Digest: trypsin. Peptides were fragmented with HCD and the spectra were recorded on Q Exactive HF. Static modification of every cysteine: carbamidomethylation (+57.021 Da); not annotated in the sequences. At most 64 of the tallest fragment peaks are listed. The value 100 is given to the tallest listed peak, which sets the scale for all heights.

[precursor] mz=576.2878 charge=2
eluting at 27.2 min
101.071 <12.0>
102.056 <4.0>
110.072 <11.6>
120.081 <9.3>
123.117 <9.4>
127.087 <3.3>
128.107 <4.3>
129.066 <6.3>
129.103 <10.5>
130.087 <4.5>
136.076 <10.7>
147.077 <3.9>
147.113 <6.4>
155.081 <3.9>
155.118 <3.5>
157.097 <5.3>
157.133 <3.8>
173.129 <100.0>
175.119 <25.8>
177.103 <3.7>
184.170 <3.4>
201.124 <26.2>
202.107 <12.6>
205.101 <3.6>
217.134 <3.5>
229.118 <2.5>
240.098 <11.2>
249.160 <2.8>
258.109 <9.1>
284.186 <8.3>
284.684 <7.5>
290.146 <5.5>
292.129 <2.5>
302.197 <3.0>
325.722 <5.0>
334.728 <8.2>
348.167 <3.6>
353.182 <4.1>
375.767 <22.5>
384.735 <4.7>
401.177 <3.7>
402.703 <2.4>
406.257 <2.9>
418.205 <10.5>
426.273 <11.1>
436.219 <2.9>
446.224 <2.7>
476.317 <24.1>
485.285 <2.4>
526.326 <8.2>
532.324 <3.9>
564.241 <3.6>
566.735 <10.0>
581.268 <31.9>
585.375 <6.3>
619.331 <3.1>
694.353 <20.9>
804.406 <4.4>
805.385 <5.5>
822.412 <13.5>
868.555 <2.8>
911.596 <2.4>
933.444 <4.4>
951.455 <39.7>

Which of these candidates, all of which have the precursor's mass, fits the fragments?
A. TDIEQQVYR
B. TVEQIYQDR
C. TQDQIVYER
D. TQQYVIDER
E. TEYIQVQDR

Choice B, TVEQIYQDR. Matched b and y ion counts: 2 for A, 8 for B, 1 for C, 1 for D and 3 for E.

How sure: 99%
Peak assignments: imm Q = 101.071; imm E = 102.056; imm Y = 136.076; a2 = 173.129; y1 = 175.119; b2 = 201.124; internal-VE = 229.118; internal-EQ-H2O = 240.098; internal-EQ = 258.109; y2 = 290.146; internal-YQ = 292.129; y3-NH3 = 401.177; y6-H2O^2+ = 402.703; y3 = 418.205; y4-NH3 = 564.241; y4 = 581.268; y5 = 694.353; y6-H2O = 804.406; y6-NH3 = 805.385; y6 = 822.412; y7-H2O = 933.444; y7 = 951.455